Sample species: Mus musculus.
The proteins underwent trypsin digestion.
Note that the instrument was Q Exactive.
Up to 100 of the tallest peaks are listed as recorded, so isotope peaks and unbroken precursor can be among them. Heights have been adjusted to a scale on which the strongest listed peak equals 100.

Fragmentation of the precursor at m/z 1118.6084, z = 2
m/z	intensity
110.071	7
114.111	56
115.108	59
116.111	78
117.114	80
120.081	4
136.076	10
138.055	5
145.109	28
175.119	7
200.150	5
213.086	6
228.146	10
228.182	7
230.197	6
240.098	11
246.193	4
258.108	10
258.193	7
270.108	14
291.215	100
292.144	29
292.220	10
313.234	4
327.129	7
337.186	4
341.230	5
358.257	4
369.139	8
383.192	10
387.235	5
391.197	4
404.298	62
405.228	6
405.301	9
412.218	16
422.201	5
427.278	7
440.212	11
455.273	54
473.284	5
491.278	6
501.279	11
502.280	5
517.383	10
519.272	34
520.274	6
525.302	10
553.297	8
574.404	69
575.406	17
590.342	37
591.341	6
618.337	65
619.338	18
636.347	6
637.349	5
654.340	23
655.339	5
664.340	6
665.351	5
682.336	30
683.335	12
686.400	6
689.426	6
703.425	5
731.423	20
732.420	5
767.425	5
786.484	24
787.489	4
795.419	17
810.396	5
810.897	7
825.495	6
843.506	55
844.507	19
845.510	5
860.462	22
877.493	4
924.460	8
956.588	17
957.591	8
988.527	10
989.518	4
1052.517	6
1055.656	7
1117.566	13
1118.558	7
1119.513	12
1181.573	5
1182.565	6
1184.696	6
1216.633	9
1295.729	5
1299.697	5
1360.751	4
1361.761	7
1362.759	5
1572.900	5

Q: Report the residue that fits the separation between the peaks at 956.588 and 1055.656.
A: The gap equals 99.068 and corresponds to valine (V), which has a residue mass of 99.068.

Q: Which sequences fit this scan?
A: (itraq4)-M(ox)LNYIEQEVIGPDGLIK(itraq4)
Probability correct: 99%

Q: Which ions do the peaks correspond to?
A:
291.215 y1
117.114 reporter ion
116.111 reporter ion
574.404 y4
618.337 b4-CH4SO
404.298 y2
115.108 reporter ion
114.111 reporter ion
843.506 y7
455.273 b3-CH4SO
519.272 b3
682.336 b4
292.144 b1
145.109 whole tag
786.484 y6
654.340 a4
860.462 b6-CH4SO
731.423 b5-CH4SO
844.507 y7 M+1
619.338 b4-CH4SO M+1
795.419 b5
575.406 y4 M+1
956.588 y8
270.108 internal GPD
1117.566 b8-CH4SO
683.335 b4 M+1
240.098 internal EQ-H2O
258.108 internal EQ
517.383 y3
292.220 y1 M+1
136.076 immonium Y
383.192 internal IGPD
988.527 b7-CH4SO
1216.633 b9-CH4SO
405.301 y2 M+1
924.460 b6
957.591 y8 M+1
1055.656 y9
327.129 internal GPDG
1184.696 y10
213.086 internal PD
689.426 y5
1052.517 b7
491.278 a3
520.274 b3 M+1
825.495 y7-H2O
405.228 b2
341.230 b2-CH4SO
767.425 a5
655.339 a4 M+1
1295.729 y11-NH3
845.510 y7 M+2
732.420 b5-CH4SO M+1
787.489 y6 M+1
391.197 internal LNY

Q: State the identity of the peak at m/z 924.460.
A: That's b6 at m/z 924.460, in other words the first 6 residues (MLNYIE), charge 1+.

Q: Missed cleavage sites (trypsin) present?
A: No, none.